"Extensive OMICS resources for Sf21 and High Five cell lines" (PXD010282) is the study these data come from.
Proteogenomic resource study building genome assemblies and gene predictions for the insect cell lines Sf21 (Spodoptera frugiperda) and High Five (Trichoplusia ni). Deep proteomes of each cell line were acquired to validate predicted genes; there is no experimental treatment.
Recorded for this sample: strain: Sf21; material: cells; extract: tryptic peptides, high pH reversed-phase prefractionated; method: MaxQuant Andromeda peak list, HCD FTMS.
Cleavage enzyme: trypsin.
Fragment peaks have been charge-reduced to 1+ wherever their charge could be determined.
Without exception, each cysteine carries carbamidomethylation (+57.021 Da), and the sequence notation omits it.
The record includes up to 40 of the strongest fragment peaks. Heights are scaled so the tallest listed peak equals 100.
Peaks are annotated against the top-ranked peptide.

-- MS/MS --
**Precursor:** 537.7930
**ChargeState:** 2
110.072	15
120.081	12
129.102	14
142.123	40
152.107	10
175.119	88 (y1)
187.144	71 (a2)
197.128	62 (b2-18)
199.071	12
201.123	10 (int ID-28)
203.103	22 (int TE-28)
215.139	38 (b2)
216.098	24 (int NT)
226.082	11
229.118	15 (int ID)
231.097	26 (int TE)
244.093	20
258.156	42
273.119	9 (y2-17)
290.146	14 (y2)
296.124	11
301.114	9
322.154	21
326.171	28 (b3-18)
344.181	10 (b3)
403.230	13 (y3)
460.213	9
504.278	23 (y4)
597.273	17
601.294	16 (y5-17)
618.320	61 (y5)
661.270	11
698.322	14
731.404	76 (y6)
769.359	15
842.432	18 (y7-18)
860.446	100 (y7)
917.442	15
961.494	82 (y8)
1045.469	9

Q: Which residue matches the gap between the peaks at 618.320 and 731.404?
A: The residue matching the gap of 113.084 is leucine or isoleucine (L/I), residue mass 113.084.

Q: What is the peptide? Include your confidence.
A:
1) ITELNTIDR (confidence 99%)

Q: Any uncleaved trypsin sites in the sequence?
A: None present.

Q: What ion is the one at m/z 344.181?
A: m/z 344.181 corresponds to b3, i.e. the first 3 residues (ITE), charge 1+.